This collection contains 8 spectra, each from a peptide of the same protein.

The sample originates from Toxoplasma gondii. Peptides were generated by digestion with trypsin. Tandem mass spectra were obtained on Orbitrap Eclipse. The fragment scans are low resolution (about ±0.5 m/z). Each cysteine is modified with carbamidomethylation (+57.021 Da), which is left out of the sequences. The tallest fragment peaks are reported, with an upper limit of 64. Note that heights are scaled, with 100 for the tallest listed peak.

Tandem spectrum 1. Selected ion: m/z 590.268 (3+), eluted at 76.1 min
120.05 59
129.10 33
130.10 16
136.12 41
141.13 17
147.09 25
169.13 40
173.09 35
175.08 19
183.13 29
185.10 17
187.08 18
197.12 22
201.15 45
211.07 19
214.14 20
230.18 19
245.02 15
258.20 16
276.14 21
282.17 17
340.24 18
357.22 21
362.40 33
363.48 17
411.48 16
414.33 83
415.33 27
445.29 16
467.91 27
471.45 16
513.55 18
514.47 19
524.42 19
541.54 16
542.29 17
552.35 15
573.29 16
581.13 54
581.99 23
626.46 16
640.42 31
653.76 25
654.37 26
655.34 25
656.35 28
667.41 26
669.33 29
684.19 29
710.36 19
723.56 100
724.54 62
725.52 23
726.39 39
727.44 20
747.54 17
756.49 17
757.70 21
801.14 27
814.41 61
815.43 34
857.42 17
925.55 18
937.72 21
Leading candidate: AEEDPLATQFDEFEK
Probability correct: 99%
Not ruled out: none in contention
Fragment ions: {"414.33": "b8^2", "814.41": "y6", "120.05": "imm(F)", "201.15": "b2", "726.39": "b7", "173.09": "a2", "815.43": "y6+i", "129.10": "y1-H2O", "183.13": "b2-H2O", "667.41": "y5", "147.09": "y1", "276.14": "y2", "727.44": "b7+i", "747.54": "b13^2", "542.29": "b5", "445.29": "b4", "258.20": "y2-H2O", "552.35": "y4"}

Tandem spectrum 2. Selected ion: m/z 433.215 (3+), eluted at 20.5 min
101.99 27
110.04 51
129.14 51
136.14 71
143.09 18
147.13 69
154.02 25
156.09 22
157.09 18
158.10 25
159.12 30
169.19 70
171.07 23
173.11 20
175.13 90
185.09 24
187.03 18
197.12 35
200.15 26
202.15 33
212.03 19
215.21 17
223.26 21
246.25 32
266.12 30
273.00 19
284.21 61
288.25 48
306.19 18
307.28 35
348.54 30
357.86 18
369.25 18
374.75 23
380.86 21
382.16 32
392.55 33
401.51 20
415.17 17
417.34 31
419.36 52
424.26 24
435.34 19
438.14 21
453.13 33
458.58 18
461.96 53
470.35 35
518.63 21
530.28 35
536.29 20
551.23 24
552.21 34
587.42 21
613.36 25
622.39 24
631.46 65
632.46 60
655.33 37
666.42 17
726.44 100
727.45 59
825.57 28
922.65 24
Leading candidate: SSSNPVANAWHK
Probability correct: 99%
Not ruled out: none in contention
Fragment ions: {"726.44": "y6", "175.13": "b2", "147.13": "y1", "284.21": "y2", "727.45": "y6+i", "461.96": "y8^2", "129.14": "y1-H2O", "110.04": "imm(H)", "655.33": "y5", "470.35": "y3", "159.12": "imm(W)", "825.57": "y7", "922.65": "y8"}

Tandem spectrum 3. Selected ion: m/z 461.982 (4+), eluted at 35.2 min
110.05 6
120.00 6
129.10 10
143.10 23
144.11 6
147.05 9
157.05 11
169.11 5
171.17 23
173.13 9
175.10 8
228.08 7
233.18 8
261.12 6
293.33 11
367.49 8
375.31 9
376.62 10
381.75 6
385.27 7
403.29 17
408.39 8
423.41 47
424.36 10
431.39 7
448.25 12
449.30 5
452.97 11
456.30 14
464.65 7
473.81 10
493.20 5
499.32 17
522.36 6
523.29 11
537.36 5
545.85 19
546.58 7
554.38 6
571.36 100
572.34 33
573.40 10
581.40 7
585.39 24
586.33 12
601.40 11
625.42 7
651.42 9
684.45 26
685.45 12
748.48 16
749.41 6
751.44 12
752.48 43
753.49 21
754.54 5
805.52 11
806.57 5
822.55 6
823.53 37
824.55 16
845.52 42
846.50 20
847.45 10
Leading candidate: RVEADLAGSTPYHCLR
Probability correct: 99%
Not ruled out: none in contention
Fragment ions: {"571.36": "b5", "423.41": "y6^2", "845.52": "y6", "572.34": "b5+i", "684.45": "b6", "585.39": "y4", "846.50": "y6+i", "545.85": "y9^2", "748.48": "y5", "456.30": "b4", "685.45": "b6+i", "448.25": "y3", "586.33": "y4+i", "293.33": "y4^2", "473.81": "y7^2", "175.10": "y1", "385.27": "b3", "581.40": "y10^2", "554.38": "b5-NH3", "110.05": "imm(H)", "749.41": "y5+i", "449.30": "y3+i"}

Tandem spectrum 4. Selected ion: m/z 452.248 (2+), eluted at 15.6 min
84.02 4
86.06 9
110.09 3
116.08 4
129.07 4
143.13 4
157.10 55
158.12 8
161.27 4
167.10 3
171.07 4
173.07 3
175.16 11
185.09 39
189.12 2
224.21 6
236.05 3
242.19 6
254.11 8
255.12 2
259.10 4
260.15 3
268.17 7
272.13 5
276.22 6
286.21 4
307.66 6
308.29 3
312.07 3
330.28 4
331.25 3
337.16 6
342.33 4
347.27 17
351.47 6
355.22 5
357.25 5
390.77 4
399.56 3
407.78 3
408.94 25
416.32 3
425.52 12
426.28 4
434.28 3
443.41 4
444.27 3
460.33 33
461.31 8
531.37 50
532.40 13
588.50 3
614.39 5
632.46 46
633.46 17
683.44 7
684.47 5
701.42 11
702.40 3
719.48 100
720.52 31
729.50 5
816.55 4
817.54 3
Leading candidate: SPSTALATR
Probability correct: 99%
Not ruled out: none in contention
Fragment ions: {"719.48": "y7", "157.10": "a2", "531.37": "y5", "632.46": "y6", "185.09": "b2", "460.33": "y4", "720.52": "y7+i", "408.94": "y8^2", "347.27": "y3", "633.46": "y6+i", "532.40": "y5+i", "701.42": "y7-H2O or a8", "175.16": "y1", "86.06": "imm(L/I)", "254.11": "b3-H2O", "461.31": "y4+i", "276.22": "y2", "272.13": "b3", "614.39": "y6-H2O", "355.22": "b4-H2O", "729.50": "b8", "816.55": "y8", "330.28": "y3-NH3", "167.10": "b2-H2O"}

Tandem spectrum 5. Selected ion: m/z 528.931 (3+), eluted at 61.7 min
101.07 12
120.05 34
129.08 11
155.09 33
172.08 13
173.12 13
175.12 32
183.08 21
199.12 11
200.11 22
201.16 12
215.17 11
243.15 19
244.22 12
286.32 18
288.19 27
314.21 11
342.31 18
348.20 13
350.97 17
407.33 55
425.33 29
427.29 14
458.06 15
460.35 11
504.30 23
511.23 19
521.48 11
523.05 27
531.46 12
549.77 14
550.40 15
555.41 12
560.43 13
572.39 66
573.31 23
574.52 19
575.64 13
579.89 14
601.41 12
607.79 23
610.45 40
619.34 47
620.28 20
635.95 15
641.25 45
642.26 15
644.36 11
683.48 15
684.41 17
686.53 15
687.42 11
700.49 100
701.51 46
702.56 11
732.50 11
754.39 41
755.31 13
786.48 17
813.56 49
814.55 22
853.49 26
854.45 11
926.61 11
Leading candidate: QADGDGDLIQFHLR
Probability correct: 99%
Not ruled out: none in contention
Fragment ions: {"700.49": "y5", "572.39": "y4", "407.33": "y3-H2O or y6^2", "813.56": "y6", "701.51": "y5+i", "754.39": "b8-H2O", "120.05": "imm(F)", "175.12": "y1", "425.33": "y3", "523.05": "prec-H2O^3", "288.19": "y2", "573.31": "y4+i", "200.11": "b2", "814.55": "y6+i", "183.08": "b2-NH3", "350.97": "y5^2", "635.95": "y11^2", "549.77": "y9^2", "172.08": "a2", "755.31": "b8-H2O+i", "101.07": "a1", "926.61": "y7", "521.48": "y8^2"}

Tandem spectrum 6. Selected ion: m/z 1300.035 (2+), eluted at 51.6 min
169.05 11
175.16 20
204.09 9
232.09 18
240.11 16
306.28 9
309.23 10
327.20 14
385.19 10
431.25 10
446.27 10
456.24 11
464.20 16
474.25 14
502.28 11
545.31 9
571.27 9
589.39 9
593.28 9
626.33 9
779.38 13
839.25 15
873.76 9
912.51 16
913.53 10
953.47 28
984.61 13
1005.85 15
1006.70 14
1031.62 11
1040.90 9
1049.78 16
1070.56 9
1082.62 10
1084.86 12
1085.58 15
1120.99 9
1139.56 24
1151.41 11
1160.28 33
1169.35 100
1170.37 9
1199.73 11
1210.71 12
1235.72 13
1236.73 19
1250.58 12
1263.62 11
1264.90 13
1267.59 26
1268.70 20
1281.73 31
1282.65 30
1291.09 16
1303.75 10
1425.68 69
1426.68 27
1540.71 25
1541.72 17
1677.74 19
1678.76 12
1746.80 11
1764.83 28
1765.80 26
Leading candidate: FDPAASFVSHDGTGAGESSGEECER
Probability correct: 99%
Not ruled out: none in contention
Fragment ions: {"1169.35": "y23^2", "1425.68": "y14", "1160.28": "y23-H2O^2", "1764.83": "y17", "953.47": "y8", "1426.68": "y14+i", "1267.59": "y12", "1765.80": "y17+i", "1540.71": "y15", "1139.56": "y10", "175.16": "y1", "1268.70": "y12+i", "1677.74": "y16", "1541.72": "y15+i", "1049.78": "y20^2", "1291.09": "prec-H2O^2", "464.20": "y3", "474.25": "a5", "779.38": "y6", "1678.76": "y16+i", "1250.58": "y12-NH3", "1746.80": "y17-H2O", "1031.62": "a10", "502.28": "b5", "431.25": "b4", "1082.62": "y9", "446.27": "y3-H2O", "589.39": "b6", "593.28": "y4", "571.27": "b6-H2O"}

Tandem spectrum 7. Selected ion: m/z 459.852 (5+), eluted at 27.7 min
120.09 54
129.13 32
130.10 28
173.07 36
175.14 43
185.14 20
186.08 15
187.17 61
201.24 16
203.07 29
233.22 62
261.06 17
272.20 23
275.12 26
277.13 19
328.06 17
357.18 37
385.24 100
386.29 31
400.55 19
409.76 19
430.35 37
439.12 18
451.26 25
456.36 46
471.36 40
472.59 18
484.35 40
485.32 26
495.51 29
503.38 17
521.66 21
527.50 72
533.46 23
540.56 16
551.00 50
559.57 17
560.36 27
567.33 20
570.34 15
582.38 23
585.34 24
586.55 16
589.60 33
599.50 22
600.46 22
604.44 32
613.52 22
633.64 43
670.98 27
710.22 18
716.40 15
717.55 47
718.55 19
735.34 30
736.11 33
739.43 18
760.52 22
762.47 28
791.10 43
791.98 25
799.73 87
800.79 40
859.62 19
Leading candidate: RGGGGVTLQEDRPLPYQAKPR
Probability correct: 99%
Not ruled out: none in contention
Fragment ions: {"385.24": "b5", "799.73": "y13^2", "456.36": "prec-H2O^5", "175.14": "y1", "471.36": "y4", "484.35": "b6", "430.35": "y7^2", "129.13": "a1", "386.29": "b5+i", "735.34": "y12^2", "762.47": "y6", "670.98": "y11^2", "585.34": "b7", "272.20": "y2", "582.38": "y5-NH3", "613.52": "y10^2", "599.50": "y5", "567.33": "b7-H2O", "859.62": "y7", "328.06": "b4"}

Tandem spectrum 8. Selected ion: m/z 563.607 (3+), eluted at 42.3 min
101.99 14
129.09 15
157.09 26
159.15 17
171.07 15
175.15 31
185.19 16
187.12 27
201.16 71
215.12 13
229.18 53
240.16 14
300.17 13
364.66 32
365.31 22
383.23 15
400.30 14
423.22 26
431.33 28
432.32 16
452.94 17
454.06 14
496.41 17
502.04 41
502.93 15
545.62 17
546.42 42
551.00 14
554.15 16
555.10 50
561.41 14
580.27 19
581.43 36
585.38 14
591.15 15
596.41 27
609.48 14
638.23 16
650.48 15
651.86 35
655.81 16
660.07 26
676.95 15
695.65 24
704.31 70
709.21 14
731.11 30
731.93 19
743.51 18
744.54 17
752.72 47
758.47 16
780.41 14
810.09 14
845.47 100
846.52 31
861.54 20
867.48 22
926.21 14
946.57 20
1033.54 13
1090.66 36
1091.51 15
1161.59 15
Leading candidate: VEADLAGSTPYHCLR
Probability correct: 99%
Not ruled out: none in contention
Fragment ions: {"845.47": "y6", "201.16": "a2", "229.18": "b2", "1090.66": "y9", "581.43": "y10^2", "364.66": "y9^3", "846.52": "y6+i", "175.15": "y1", "731.11": "y13^2", "695.65": "y12^2", "946.57": "y7", "743.51": "b8", "1091.51": "y9+i", "1161.59": "y10", "585.38": "y4", "300.17": "b3", "1033.54": "y8"}

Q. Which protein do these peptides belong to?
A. Uncharacterized protein (TGME49_293540, A0A125YQW3).

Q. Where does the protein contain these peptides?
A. FDPAASFVSHDGTGAGESSGEECER (113-137), SPSTALATR (232-240), RVEADLAGSTPYHCLR (313-328), VEADLAGSTPYHCLR (314-328), SSSNPVANAWHK (329-340), QADGDGDLIQFHLR (368-381), RGGGGVTLQEDRPLPYQAKPR (383-403), AEEDPLATQFDEFEK (648-662).

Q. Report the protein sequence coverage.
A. The covered part amounts to 112 of 713 residues (16%).